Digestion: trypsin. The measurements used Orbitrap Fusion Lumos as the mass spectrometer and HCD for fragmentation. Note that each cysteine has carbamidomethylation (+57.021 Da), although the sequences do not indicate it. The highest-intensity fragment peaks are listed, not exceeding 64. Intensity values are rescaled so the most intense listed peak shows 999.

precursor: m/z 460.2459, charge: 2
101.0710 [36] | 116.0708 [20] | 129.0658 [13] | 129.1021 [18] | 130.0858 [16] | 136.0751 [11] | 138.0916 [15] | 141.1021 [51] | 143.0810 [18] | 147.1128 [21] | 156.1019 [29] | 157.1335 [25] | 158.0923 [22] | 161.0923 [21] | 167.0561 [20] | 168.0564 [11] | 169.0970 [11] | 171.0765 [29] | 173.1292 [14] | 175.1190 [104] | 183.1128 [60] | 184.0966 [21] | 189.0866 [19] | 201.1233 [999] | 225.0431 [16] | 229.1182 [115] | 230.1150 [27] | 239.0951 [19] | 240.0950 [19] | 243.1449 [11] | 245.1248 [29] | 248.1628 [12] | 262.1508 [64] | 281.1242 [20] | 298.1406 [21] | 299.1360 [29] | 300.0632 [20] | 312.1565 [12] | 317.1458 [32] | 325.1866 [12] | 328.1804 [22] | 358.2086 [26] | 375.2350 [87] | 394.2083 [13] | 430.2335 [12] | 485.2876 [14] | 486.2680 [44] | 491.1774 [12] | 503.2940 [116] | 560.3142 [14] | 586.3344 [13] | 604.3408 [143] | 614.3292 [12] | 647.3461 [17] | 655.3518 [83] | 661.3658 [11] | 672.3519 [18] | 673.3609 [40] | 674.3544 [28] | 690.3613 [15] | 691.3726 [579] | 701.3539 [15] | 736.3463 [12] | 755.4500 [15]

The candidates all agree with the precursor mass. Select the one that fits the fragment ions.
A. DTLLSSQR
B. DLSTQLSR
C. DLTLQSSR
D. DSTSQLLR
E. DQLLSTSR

B

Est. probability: 0.99
Peak identities: 175.1190: y1, 262.1508: y2, 375.2350: y3, 503.2940: y4, 604.3408: y5, 691.3726: y6, 229.1182: b2, 158.0923: y1-NH3, 245.1248: y2-NH3, 358.2086: y3-NH3, 485.2876: y4-H2O, 486.2680: y4-NH3, 243.1449: y4-H2O 2+, 586.3344: y5-H2O, 673.3609: y6-H2O, 298.1406: b3-H2O, 201.1233: a2, 161.0923: int(ST-CO), 171.0765: int(ST-H2O), 189.0866: int(ST), 230.1150: int(TQ), 299.1360: int(STQ-H2O), 317.1458: int(STQ), 101.0710: imm. Q